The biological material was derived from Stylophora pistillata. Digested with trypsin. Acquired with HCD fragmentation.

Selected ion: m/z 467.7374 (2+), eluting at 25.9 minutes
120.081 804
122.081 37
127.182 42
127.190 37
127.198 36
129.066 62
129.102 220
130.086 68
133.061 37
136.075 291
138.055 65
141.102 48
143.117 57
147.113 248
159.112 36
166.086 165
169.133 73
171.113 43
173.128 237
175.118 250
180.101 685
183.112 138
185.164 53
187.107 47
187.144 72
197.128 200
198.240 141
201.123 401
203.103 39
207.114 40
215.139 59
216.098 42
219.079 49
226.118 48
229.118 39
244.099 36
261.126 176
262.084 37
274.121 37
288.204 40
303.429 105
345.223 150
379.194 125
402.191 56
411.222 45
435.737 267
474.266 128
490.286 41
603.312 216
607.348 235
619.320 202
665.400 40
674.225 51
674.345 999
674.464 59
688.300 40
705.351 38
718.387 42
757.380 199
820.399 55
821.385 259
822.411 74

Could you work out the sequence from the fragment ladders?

With a charge of 2+, the precursor at m/z 467.7374 amounts to 933.460 Da as a neutral molecule.

We read the y series from the C-terminus, starting from water plus a proton (19.018):
y1 175.118: +156.100 = R
y2 288.204: +113.086 = L/I
y3 345.223: +57.019 = G
y4 474.266: +129.043 = E
y5 603.312: +129.046 = E
y6 674.345: +71.033 = A
y7 821.385: +147.040 = M(+15.99)
Mass difference, last y ion to MH+: 113.08 = L/I

Matched peptide: LM[+15.9949]AEEGIR. Calculated mass: 933.459 Da. Note that the steps do not separate L from I.

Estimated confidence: 0.99
Labelled peaks: 175.118 (y1 +R) | 288.204 (y2 +I) | 345.223 (y3 +G) | 474.266 (y4 +E) | 603.312 (y5 +E) | 674.345 (y6 +A) | 821.385 (y7 +M[+15.9949]) | 261.126 (b2 +LM[+15.9949]) | 757.380 (y7-CH4SO) | 402.191 (y7-H2O²⁺) | 197.128 (b2-CH4SO) | 435.737 (parent-CH4SO²⁺)